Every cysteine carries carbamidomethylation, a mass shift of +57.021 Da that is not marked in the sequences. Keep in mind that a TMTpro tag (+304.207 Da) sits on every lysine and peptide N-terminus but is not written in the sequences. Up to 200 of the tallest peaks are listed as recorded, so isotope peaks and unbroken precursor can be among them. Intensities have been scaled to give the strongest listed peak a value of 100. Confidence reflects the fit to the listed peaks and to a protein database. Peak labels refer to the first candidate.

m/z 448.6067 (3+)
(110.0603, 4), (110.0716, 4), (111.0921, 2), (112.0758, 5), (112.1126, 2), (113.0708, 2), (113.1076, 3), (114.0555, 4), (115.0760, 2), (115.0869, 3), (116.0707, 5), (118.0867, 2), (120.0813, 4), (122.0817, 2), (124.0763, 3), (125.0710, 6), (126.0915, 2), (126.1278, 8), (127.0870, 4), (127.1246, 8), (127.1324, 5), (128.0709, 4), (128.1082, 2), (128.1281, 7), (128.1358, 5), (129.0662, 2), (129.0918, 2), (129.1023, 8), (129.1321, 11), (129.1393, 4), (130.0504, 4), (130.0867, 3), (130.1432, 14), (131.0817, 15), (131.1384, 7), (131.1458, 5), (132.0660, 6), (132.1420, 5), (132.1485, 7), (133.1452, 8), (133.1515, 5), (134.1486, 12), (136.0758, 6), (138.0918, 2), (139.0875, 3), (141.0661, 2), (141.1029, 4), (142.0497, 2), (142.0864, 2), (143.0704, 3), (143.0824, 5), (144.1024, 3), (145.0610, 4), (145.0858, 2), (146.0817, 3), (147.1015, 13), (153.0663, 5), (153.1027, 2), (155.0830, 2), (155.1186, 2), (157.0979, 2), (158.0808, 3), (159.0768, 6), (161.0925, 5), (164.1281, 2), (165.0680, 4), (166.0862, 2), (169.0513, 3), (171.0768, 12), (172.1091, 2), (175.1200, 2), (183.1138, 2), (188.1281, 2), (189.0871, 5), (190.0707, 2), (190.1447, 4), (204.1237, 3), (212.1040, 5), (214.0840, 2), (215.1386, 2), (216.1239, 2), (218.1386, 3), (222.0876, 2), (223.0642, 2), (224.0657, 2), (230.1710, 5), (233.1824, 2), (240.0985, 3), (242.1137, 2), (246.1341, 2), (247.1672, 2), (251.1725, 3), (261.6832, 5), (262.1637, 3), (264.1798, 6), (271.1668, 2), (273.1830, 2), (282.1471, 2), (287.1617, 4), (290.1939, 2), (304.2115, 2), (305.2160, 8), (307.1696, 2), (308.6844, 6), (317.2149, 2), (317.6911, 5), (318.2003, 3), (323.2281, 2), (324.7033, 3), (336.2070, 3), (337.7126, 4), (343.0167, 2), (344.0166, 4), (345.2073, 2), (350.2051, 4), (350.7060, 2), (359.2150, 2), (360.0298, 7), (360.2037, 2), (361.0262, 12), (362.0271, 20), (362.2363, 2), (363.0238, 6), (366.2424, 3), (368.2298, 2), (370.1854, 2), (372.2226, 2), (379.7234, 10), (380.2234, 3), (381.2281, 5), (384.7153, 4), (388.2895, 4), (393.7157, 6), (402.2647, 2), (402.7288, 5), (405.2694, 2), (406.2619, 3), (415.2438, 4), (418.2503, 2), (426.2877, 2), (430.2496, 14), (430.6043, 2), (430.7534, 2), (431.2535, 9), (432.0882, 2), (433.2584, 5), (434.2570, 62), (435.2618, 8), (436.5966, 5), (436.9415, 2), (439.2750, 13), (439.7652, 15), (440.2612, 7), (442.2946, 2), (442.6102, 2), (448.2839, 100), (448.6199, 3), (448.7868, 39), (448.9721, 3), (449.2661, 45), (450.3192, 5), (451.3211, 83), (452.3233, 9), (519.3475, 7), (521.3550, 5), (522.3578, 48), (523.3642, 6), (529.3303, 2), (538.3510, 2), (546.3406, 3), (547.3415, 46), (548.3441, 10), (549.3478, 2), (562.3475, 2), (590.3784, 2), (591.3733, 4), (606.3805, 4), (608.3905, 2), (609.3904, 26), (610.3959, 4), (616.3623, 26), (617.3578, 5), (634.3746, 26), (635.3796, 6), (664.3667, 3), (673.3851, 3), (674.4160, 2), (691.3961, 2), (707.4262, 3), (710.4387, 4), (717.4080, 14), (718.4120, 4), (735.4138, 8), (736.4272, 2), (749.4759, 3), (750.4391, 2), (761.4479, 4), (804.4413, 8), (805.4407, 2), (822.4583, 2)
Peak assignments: y1 +K at 451.3211; y2 +A at 522.3578; y2^2+ at 261.6832; y3 +S at 609.3904; y4 +T at 710.4387; b1 +E at 434.2570; b2 +I at 547.3415; b3 +S at 634.3746; b5 +TS at 822.4583; y3-H2O at 591.3733; b2-H2O at 529.3303; b3-H2O at 616.3623; b4-H2O at 717.4080; b5-H2O at 804.4413; a1 at 406.2619; a2 at 519.3475; a3 at 606.3805; internal SA-CO at 131.0817; internal SA-H2O at 141.0661; internal SA at 159.0768; internal ST-CO at 161.0925; internal ST-H2O at 171.0768; internal ST at 189.0871; tag ion at 305.2160; reporter ion at 126.1278; reporter ion at 127.1246; reporter ion at 127.1324; reporter ion at 128.1281; reporter ion at 128.1358; reporter ion at 129.1321; reporter ion at 129.1393; reporter ion at 130.1432; reporter ion at 131.1384; reporter ion at 131.1458; reporter ion at 132.1420; reporter ion at 132.1485; reporter ion at 133.1452; reporter ion at 133.1515; reporter ion at 134.1486; b1 iso1 at 435.2618; y1 iso1 at 452.3233; y2 iso1 at 523.3642; b2 iso1 at 548.3441; b2 iso2 at 549.3478; y3 iso1 at 610.3959; b3-H2O iso1 at 617.3578; b3 iso1 at 635.3796; b4-H2O iso1 at 718.4120; b5-H2O iso1 at 805.4407
Best candidate: EISTSAK 99%
Error: +2.2 ppm | Share of listed intensity explained: 45% | Backbone bonds with an ion: 6 of 6 | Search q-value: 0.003 | From protein: Titin (TTN, Q8WZ42) | Position in protein: 6203-6209 | Species: Homo sapiens | Order not fixed by the main ion series: none

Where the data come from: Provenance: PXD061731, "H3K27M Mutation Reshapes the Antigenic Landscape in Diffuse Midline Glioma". Taxonomy: Homo sapiens. Conditions of this sample: strain: BT245; material: cells; genotype: H3K27M mutant (parental); health: diffuse midline glioma, H3K27-altered; treatment: untreated; medium: tumour stem medium; extract: HLA class I immunoprecipitation (W6/32). Proteolytic enzyme: trypsin. Setup: Orbitrap Exploris 480, HCD.